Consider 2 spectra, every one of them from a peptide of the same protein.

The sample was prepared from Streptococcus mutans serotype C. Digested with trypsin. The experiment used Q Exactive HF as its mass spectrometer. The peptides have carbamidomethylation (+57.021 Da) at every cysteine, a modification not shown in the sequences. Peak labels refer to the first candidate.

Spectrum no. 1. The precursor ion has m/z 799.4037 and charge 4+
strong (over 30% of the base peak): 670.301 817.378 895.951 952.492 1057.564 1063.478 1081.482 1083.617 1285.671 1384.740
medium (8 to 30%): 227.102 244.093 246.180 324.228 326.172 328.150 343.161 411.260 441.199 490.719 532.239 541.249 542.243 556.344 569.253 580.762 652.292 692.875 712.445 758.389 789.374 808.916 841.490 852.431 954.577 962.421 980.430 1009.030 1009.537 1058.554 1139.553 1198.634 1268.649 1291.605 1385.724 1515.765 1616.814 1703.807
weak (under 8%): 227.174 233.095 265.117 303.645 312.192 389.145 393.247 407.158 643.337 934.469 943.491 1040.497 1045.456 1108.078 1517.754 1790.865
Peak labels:
y11 1285.671
y16^2+ 895.951
b7 817.378
y19^2+ 1057.564
y17^2+ 952.492
b6 670.301
b9-H2O 1063.478
y12 1384.740
y9 1083.617
b9 1081.482
y10 1198.634
y15^2+ 852.431
y13^2+ 758.389
b8 980.430
y6 712.445
int. PEVD 441.199
y12^2+ 692.875
y14^2+ 808.916
int. PLL 324.228
y7 841.490
y13 1515.765
b11 1291.605
int. PEV 326.172
b3 328.150
a7 789.374
y2 246.180
y5 556.344
int. PLLS 411.260
y18^2+ iso1 1009.537
int. VDQ 343.161
y8 954.577
int. DQ 244.093
b5 542.243
b6-H2O 652.292
y18^2+ 1009.030
int. PEVDQ 569.253
int. PE 227.102
y14 1616.814
b8-H2O 962.421
y11-NH3 1268.649
int. SSTM 407.158
int. LL 227.174
int. TM 233.095
int. TPL 312.192
int. YT 265.117
y16 1790.865
y20^2+ 1108.078
y11^2+ 643.337
y17-H2O^2+ 943.491
Sequence: TPEVDQFYTPLLSSTMVSDELERPNVVK (firm, 98%)

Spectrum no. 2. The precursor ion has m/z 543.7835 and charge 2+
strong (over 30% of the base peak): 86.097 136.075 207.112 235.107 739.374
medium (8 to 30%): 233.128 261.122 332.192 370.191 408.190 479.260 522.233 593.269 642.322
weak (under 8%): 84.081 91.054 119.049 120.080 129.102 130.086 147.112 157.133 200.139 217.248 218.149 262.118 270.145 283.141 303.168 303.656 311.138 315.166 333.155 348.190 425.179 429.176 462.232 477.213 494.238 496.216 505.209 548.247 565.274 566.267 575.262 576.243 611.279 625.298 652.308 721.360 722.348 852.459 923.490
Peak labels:
L/I immonium 86.097
b2 235.107
y6 739.374
a2 207.112
Y immonium 136.075
y4 479.260
y6^2+ 370.191
int. PY 261.122
y5 642.322
y3 332.192
int. PY-CO 233.128
int. PYFNA 593.269
int. PYFN 522.233
int. PYF 408.190
y7 852.459
y1-H2O 129.102
y6-NH3 722.348
y2 218.149
y3-NH3 315.166
int. FN 262.118
y4-NH3 462.232
y1 147.112
int. FNA 333.155
K-NH3 immonium 84.081
int. YFN 425.179
F immonium 120.080
y8 923.490
y1-NH3 130.086
int. YFNA 496.216
y2-H2O 200.139
b3 348.190
int. YF 311.138
y5-NH3 625.298
int. YF-CO 283.141
Sequence: YAIPYFNAK (firm, 99%)

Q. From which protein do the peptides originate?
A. Levansucrase (ftf, P11701).

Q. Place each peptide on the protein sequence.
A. YAIPYFNAK (213-221), TPEVDQFYTPLLSSTMVSDELERPNVVK (478-505).

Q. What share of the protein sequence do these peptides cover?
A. The sequence coverage is 37 of 795 residues, equal to 5%.